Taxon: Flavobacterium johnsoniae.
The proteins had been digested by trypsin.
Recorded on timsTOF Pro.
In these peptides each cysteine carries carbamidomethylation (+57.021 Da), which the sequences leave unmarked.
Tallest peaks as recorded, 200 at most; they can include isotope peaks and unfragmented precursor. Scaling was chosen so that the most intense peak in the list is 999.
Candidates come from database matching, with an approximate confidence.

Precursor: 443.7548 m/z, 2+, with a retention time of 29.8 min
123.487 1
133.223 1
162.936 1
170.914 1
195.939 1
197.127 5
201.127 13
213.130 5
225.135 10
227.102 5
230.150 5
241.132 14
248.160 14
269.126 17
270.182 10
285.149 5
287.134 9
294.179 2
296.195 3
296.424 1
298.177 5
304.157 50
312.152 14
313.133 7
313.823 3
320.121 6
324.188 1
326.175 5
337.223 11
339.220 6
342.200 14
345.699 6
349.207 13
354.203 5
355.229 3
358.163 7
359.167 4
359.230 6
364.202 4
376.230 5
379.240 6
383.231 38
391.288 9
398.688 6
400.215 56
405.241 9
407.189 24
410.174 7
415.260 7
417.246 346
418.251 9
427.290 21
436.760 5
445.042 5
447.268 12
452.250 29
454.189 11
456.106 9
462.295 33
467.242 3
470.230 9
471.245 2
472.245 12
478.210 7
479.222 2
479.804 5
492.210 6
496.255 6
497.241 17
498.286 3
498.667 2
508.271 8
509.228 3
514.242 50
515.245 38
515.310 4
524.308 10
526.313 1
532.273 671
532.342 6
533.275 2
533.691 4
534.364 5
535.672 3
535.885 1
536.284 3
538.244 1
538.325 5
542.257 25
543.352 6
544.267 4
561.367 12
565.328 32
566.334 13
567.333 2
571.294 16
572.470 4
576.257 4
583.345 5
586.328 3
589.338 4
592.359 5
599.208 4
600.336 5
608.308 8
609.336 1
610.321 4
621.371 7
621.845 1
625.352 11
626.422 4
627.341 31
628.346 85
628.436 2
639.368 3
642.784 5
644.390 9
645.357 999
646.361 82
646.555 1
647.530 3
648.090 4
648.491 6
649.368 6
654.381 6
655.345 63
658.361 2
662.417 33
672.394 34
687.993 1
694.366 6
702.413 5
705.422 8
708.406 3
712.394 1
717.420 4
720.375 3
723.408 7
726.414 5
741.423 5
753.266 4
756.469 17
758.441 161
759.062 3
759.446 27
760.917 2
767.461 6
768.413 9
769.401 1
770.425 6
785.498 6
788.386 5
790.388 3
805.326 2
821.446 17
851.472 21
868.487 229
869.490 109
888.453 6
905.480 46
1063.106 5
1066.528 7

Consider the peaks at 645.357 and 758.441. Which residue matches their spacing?
The gap equals 113.084 and corresponds to leucine or isoleucine (L/I), which has a residue mass of 113.084.

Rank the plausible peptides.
{"QILDLER": "99%"}

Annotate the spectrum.
287.134 = y2-NH3, 337.223 = b3-H2O, 342.200 = int. ILD, 358.163 = int. DLE, 400.215 = y3-NH3, 417.246 = y3, 418.251 = y3 isotope, 452.250 = b4-H2O, 471.245 = int. LDLE, 532.273 = y4, 533.275 = y4 isotope, 583.345 = b5, 627.341 = y5-H2O, 645.357 = y5, 646.361 = y5 isotope, 712.394 = b6, 758.441 = y6, 759.446 = y6 isotope

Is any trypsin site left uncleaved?
There are none.